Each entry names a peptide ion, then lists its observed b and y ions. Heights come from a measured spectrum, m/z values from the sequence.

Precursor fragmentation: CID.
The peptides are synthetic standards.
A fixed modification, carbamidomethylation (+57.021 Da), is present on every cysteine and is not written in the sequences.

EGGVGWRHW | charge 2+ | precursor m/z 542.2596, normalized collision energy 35
187.071  2.3 b2;
205.097  43.7 y1;
244.093  10.3 b3;
342.156  14.9 y2;
343.161  9.2 b4;
371.183  21.8 y5++;
400.183  4.6 b5;
420.717  17.2 y6++;
440.215  62.1 b8++;
449.228  60.9 y7++;
477.738  57.5 y8++;
498.257  37.9 y3;
586.262  3.4 b6;
684.336  23.0 y4;
741.358  100.0 y5;
742.363  54.0 b7;
840.426  5.7 y6;
879.422  40.2 b8;
897.448  16.1 y7;
954.469  2.3 y8

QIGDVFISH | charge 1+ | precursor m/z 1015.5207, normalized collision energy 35
356.193  6.7 y3;
503.261  30.3 y4;
513.267  65.2 b5;
660.335  100.0 b6;
773.419  25.9 b7;
860.451  16.9 b8;
887.462  2.2 y8

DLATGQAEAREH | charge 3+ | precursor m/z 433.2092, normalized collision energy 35
156.077  3.0 y1;
229.118  13.0 b2;
300.155  3.0 b3;
401.203  3.0 b4;
420.702  12.0 y7++;
449.212  10.0 y8++;
499.736  28.0 y9++;
507.254  2.0 b10++;
535.255  100.0 y10++;
571.775  2.0 b11++

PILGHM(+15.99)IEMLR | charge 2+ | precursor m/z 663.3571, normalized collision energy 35
211.144  10.5 b2;
288.203  5.3 y2;
324.228  13.2 b3;
381.250  5.3 b4;
419.243  26.3 y3;
473.236  39.5 y7++;
501.747  21.1 y8++;
518.309  21.1 b5;
519.759  7.9 b9++;
548.286  21.1 y4;
558.289  100.0 y9++;
576.301  2.6 b10++;
614.831  31.6 y10++;
778.428  7.9 b7;
808.406  29.0 y6;
907.471  15.8 b8;
945.464  29.0 y7;
1002.486  57.9 y8;
1038.511  5.3 b9;
1115.570  39.5 y9;
1151.595  13.2 b10

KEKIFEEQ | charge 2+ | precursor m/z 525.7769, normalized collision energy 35
258.145  30.8 b2;
276.119  23.1 y2;
323.700  7.7 b5++;
386.240  46.1 b3;
388.221  38.5 b6++;
397.208  38.5 y6++;
405.162  92.3 y3;
452.742  100.0 b7++;
499.324  100.0 b4;
646.392  46.1 b5;
665.314  23.1 y5;
775.435  38.5 b6;
793.409  53.9 y6;
904.477  92.3 b7;
922.452  100.0 y7

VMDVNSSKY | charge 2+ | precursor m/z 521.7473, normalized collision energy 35
182.081  13.0 y1;
231.116  19.0 b2;
310.176  4.0 y2;
346.143  14.0 b3;
397.208  5.0 y3;
431.210  7.0 b8++;
445.212  8.0 b4;
472.213  4.0 y8++;
484.240  9.0 y4;
559.254  5.0 b5;
598.283  24.0 y5;
646.286  3.0 b6;
697.352  14.0 y6;
733.319  7.0 b7;
812.378  100.0 y7;
861.413  34.0 b8;
943.419  9.0 y8

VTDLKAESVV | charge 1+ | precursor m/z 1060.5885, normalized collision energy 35
429.234  2.0 b4;
557.329  4.0 b5;
628.366  9.0 b6;
632.361  2.0 y6;
745.445  9.0 y7;
757.409  21.0 b7;
844.441  28.0 b8;
860.472  2.0 y8;
943.509  100.0 b9;
961.520  9.0 y9

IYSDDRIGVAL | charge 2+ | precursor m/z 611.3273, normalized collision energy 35
203.139  11.0 y2;
277.155  16.0 b2;
302.207  2.0 y3;
359.229  5.0 y4;
364.187  4.0 b3;
375.674  1.0 b6++;
429.738  1.0 y8++;
432.217  2.0 b7++;
460.727  3.0 b8++;
472.313  7.0 y5;
473.254  3.0 y9++;
479.214  3.0 b4;
510.261  16.0 b9++;
545.780  36.0 b10++;
554.785  15.0 y10++;
594.241  12.0 b5;
628.414  4.0 y6;
743.441  9.0 y7;
750.342  10.0 b6;
858.468  8.0 y8;
863.426  14.0 b7;
920.447  6.0 b8;
945.500  100.0 y9;
1019.516  43.0 b9;
1090.553  5.0 b10;
1108.563  5.0 y10